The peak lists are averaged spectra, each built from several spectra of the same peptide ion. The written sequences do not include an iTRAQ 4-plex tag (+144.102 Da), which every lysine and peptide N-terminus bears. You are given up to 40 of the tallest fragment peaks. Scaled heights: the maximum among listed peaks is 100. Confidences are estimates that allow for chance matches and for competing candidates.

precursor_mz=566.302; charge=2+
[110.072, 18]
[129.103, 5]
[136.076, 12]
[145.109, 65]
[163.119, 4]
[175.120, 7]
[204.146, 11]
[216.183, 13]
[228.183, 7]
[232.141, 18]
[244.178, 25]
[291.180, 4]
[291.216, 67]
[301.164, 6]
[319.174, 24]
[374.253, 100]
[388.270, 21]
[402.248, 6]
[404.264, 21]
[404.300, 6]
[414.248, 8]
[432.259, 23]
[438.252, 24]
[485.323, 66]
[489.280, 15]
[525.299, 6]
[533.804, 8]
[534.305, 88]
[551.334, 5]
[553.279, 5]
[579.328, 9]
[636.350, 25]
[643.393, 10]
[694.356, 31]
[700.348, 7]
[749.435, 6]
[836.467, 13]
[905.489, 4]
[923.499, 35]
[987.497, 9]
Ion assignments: 291.216 (y1 +K), 438.252 (y2 +M(ox)), 553.279 (y3 +D), 700.348 (y4 +F), 232.141 (b1 +S), 319.174 (b2 +S), 432.259 (b3 +I), 579.328 (b4 +F), 694.356 (b5 +D), 374.253 (y2-CH4SO), 489.280 (y3-CH4SO), 636.350 (y4-CH4SO), 749.435 (y5-CH4SO), 836.467 (y6-CH4SO), 301.164 (b2-H2O), 414.248 (b3-H2O), 204.146 (a1), 291.180 (a2), 404.264 (a3), 551.334 (a4), 534.305 (precursor-CH4SO^2+), 145.109 (intact tag)
Sequences that fit:
1. SSIFDM(ox)K, almost certain, 99%
Mods: oxidation on M6
Chemical formula: C44[13C]6H82N10[15N]2O15S
Calculated mass: 1130.5885 Da
Explained intensity: 69%
Cleavages seen: 6 of 6

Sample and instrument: Sample source (organism): Plasmodium falciparum. MS/MS fragmentation: HCD.